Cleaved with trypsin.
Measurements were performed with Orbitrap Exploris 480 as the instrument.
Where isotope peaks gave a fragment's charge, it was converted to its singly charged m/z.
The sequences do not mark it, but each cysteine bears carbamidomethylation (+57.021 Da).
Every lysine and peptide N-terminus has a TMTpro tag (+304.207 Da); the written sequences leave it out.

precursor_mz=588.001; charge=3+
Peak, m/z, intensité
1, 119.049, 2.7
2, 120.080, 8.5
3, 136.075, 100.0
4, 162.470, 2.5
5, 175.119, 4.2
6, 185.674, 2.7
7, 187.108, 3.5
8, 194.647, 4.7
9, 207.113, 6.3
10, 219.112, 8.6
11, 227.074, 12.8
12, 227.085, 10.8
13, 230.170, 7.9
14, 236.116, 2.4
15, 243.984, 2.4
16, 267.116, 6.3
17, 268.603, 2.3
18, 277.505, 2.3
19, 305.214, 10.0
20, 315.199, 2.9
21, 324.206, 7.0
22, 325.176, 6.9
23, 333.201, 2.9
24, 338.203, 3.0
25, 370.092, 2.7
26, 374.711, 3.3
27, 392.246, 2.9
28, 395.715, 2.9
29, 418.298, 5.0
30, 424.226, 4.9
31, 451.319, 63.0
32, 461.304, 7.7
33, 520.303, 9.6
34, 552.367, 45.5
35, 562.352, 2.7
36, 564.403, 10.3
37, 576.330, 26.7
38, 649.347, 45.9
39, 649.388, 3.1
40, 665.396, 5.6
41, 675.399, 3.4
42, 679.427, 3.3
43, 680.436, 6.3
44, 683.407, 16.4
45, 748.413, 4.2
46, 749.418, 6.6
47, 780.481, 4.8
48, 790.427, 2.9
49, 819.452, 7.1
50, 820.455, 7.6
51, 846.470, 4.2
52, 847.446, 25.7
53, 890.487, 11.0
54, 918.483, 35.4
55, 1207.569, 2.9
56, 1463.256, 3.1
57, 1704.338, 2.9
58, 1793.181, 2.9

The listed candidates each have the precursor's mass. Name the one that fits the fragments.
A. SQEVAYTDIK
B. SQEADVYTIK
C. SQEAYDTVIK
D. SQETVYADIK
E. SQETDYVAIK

A, namely SQEVAYTDIK. Matches among the b and y ions: 9 for A, 5 for B, 5 for C, 6 for D and 5 for E.

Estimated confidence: firm
Interpreted peaks:
136.075,imm. Y
305.214,tag ion
392.246,b1
451.319,y1
520.303,b2
564.403,y2
649.347,b3
679.427,y3
748.413,b4
780.481,y4
819.452,b5